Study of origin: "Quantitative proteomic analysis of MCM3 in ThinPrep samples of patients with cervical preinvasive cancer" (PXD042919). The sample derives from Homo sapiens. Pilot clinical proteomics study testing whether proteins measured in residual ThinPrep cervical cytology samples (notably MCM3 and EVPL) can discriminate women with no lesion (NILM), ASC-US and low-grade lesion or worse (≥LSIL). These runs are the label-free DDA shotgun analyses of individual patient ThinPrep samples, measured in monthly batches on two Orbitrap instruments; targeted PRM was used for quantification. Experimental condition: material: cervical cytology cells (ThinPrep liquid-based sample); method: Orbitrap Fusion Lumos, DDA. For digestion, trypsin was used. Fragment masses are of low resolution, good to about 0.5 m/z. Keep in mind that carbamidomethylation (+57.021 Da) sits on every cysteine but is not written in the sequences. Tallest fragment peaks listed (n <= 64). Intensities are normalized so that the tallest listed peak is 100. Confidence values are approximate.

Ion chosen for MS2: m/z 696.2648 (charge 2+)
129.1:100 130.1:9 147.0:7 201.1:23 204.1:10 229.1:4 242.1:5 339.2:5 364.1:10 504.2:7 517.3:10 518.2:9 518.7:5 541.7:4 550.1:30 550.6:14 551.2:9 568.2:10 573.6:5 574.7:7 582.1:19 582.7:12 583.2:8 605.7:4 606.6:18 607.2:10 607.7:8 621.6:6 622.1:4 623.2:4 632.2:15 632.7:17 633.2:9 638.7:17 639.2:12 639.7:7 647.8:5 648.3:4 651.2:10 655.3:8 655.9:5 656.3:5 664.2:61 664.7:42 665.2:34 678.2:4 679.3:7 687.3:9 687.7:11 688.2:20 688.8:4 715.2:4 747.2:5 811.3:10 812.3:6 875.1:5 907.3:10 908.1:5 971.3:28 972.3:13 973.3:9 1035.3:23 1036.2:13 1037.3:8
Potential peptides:
1. DLKCCM[Oxidation]GM[Oxidation]CGK (near certain, 99%)
PTMs: oxidation on M6 and oxidation on M8
Formula: C51H90N16O19S5
Precursor error: -1.5 ppm
Explained intensity: 32%
Bond coverage: 9 of 10
Observed mass: 1390.515 Da
Stretches of unproven order: G7-M8
Ion assignments:
m/z 129.1: y1-H2O+
m/z 147.0: y1+
m/z 201.1: a2+
m/z 204.1: y2+
m/z 229.1: b2+
m/z 339.2: b3-H2O+
m/z 364.1: y3+
m/z 517.3: b4+
m/z 568.2: y5+
m/z 582.1: y9++
m/z 638.7: y10++
m/z 687.3: precursor-H2O++
m/z 715.2: y6+
m/z 1035.3: y8+
m/z 1036.2: y8+ isotope